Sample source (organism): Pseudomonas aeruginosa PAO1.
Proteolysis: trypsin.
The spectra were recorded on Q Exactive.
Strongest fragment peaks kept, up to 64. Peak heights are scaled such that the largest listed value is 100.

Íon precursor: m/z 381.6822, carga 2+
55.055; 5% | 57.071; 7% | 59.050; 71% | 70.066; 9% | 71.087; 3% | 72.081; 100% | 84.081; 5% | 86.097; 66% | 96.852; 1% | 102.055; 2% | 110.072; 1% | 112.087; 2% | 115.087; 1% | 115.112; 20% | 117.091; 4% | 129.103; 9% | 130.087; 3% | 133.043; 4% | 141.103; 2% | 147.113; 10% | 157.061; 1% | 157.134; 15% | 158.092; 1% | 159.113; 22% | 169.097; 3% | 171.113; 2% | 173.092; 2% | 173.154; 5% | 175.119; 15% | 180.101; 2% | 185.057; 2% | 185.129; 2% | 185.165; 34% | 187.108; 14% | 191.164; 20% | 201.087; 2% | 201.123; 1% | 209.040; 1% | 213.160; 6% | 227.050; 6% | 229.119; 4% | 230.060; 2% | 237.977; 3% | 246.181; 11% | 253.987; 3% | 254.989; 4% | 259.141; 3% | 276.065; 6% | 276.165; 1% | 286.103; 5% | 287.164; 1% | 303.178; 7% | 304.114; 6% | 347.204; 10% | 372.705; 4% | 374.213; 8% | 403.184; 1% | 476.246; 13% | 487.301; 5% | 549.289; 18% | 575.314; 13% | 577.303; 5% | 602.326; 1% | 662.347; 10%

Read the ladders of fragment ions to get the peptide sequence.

Precursor at m/z 381.6822 and 2+, hence neutral mass 761.350 Da.

The y ions, taken from the C-terminus, build up from water plus a proton (19.018):
y1 175.119: +156.101 = R
y? 303.178: +128.059 = perhaps Q, or A + G (order unknown)
y? 374.213: +71.035 = A
y? 487.301: +113.088 = L/I
y? 602.326: +115.025 = D
MH+ minus the last y ion: 160.03 = C(+57.02)

These singly charged ions give only part of the sequence: C(cam)DLA[128.059 Da]R. L is written for L/I.

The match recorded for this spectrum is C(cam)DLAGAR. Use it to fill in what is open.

The gap of 128.059 is GA, calculated 128.059.
Calculated mass 761.349 Da; observed 761.350 Da.

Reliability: 0.99
What each peak is: 175.12 (y1); 303.18 (y3); 374.21 (y4); 487.30 (y5); 602.33 (y6); 276.07 (b2); 158.09 (y1-NH3); 133.04 (a1); 86.10 (Imm-L/I); 112.09 (Imm-R-NH3)